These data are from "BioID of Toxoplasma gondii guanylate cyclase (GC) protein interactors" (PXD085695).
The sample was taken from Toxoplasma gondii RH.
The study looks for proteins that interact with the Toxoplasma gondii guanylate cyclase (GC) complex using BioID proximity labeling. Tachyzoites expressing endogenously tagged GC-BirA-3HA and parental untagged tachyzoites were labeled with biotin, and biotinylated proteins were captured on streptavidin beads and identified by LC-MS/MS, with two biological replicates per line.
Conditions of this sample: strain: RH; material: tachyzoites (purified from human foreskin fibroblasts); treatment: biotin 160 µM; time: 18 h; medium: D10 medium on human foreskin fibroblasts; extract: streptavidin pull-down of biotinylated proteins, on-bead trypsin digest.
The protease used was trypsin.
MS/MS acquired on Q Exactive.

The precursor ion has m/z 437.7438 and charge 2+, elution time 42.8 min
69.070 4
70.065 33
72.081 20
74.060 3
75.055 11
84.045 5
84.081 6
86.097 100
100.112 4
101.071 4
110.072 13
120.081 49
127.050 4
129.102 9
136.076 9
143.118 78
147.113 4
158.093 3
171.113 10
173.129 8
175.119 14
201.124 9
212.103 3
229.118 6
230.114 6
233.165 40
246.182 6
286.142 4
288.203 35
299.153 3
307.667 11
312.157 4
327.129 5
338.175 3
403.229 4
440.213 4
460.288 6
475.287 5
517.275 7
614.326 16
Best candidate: FIPNDLR (confidence 0.98)
PTMs: none | Formula: C40H63N11O11 | Error: +2.5 ppm | Share of listed intensity explained: 60% | Neutral mass: 873.473 Da | Order not shown by the fragments: F1-I2
What each peak is:
mz,ion
70.065,immonium P
86.097,immonium L/I
120.081,immonium F
158.093,y1-NH3
175.119,y1
201.124,internal DL-CO
212.103,internal PN
229.118,internal DL
233.165,a2
288.203,y2
299.153,y5-NH3^2+
307.667,y5^2+
327.129,internal PND
403.229,y3
440.213,internal IPND
517.275,y4
614.326,y5